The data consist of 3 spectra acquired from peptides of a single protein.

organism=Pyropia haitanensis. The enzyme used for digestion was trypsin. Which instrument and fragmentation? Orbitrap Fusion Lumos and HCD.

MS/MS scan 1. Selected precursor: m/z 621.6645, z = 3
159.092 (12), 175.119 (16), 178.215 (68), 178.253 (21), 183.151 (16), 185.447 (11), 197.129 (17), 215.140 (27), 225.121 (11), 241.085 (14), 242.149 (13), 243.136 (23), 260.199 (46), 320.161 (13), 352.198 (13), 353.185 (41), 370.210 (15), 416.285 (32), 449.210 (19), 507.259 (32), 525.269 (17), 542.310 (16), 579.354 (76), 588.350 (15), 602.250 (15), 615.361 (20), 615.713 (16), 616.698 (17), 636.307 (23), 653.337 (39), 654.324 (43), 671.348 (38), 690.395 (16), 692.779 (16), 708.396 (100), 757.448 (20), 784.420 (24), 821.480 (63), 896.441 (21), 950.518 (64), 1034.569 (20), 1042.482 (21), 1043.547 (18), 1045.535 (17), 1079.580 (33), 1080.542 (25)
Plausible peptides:
1. QLQATELEELEYGVIK (high)
Annotation: 260.199 [y2 +IK] | 416.285 [y4 +GV] | 579.354 [y5 +Y] | 708.396 [y6 +E] | 821.480 [y7 +L] | 950.518 [y8 +E] | 1079.580 [y9 +E] | 242.149 [b2 +QL] | 370.210 [b3 +Q] | 671.348 [b6 +ATE] | 784.420 [b7 +L] | 690.395 [y6-H2O] | 225.121 [b2-NH3] | 352.198 [b3-H2O] | 353.185 [b3-NH3] | 525.269 [b5-NH3] | 653.337 [b6-H2O] | 896.441 [b8-NH3] | 215.140 [internal EL-CO] | 243.136 [internal EL] | 320.161 [internal YGV]

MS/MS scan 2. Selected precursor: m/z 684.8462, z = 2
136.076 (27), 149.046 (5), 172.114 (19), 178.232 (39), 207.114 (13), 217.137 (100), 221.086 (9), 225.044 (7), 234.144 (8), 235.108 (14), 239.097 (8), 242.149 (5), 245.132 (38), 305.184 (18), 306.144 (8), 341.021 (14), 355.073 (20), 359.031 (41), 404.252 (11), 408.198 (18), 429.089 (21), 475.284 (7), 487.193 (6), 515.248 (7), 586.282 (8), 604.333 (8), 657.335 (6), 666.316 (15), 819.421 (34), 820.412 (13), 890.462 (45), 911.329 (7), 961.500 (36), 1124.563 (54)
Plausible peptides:
1. MIYAASQEAVASK (high)
Annotation: 234.144 [y2 +SK] | 305.184 [y3 +A] | 404.252 [y4 +V] | 475.284 [y5 +A] | 604.333 [y6 +E] | 819.421 [y8 +SQ] | 890.462 [y9 +A] | 961.500 [y10 +A] | 1124.563 [y11 +Y] | 245.132 [b2 +MI] | 408.198 [b3 +Y] | 217.137 [a2] | 207.114 [internal YA-CO] | 235.108 [internal YA] | 242.149 [internal AVA] | 306.144 [internal YAA] | 136.076 [imm Y]

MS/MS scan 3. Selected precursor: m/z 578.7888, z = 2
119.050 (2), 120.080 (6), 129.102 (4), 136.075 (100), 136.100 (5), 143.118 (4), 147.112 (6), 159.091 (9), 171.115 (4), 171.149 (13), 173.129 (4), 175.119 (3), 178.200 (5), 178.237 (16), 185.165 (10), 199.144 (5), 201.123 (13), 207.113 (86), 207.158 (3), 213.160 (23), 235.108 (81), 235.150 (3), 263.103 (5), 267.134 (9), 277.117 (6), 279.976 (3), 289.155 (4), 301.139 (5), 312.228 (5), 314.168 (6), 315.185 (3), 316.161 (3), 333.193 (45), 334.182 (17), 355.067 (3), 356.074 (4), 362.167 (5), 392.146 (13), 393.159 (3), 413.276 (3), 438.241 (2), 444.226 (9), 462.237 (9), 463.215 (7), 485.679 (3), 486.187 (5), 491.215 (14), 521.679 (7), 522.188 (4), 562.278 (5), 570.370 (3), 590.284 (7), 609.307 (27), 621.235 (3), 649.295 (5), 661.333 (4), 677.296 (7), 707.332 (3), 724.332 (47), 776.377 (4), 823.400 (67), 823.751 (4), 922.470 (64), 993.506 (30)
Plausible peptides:
1. YAVVDFEWK (high)
Annotation: 147.112 [y1 +K] | 333.193 [y2 +W] | 462.237 [y3 +E] | 609.307 [y4 +F] | 724.332 [y5 +D] | 823.400 [y6 +V] | 922.470 [y7 +V] | 993.506 [y8 +A] | 235.108 [b2 +YA] | 129.102 [y1-H2O] | 315.185 [y2-H2O] | 444.226 [y3-H2O] | 207.113 [a2] | 171.149 [internal VV-CO] | 199.144 [internal VV] | 263.103 [internal DF] | 392.146 [internal DFE] | 491.215 [internal VDFE] | 120.080 [imm F] | 136.075 [imm Y] | 159.091 [imm W]

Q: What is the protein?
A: Uncharacterized protein (I4F81_001003, A0ACC3BKF2, Pyropia yezoensis).

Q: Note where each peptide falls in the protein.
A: YAVVDFEWK (69-77), MIYAASQEAVASK (103-115), QLQATELEELEYGVIK (122-137).

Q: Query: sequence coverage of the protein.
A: A total of 38 of 142 residues (27%).